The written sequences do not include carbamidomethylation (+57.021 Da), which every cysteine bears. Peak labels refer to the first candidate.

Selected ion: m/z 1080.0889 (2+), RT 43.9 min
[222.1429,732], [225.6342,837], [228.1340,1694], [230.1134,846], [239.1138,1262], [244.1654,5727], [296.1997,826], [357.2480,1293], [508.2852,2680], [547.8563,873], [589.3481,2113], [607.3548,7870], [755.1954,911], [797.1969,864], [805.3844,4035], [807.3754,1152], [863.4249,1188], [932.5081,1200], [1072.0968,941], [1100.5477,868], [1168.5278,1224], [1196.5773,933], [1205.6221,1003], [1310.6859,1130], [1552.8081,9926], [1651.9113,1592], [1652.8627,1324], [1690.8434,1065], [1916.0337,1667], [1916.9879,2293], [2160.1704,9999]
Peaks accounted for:
ion	m/z
y2 +PK	244.1654
y3 +I	357.2480
y15	1552.8081
y16 +V	1651.9113
b2 +HT	239.1138
b5 +GLV	508.2852
b6 +V	607.3548
b9 +PLD	932.5081
b19	1916.0337
b6-H2O	589.3481
Peptide: HTGLVVPLDAANVDTDAIIPK
Posterior probability: 90%
Elemental formula: C96H159N25O31
Calculated monoisotopic mass: 2158.1634 Da
Mass error: -0.1 ppm
Explained intensity: 50%
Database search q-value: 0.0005
Precursor neutral mass: 2158.163 Da
Stretches of unproven order: H1-T2, G3-V5, P7-D9, A10-I18, P20-K21

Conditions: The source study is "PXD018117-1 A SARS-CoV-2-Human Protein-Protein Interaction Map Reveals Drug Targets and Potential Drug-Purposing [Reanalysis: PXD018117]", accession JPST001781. Affinity-purification mass spectrometry was used to map physical interactions between 26 SARS-CoV-2 proteins, used as baits, and human host proteins in cultured human cells, to find druggable host factors. The digest was prepared with trypsin. Instrument used: Q Exactive Plus.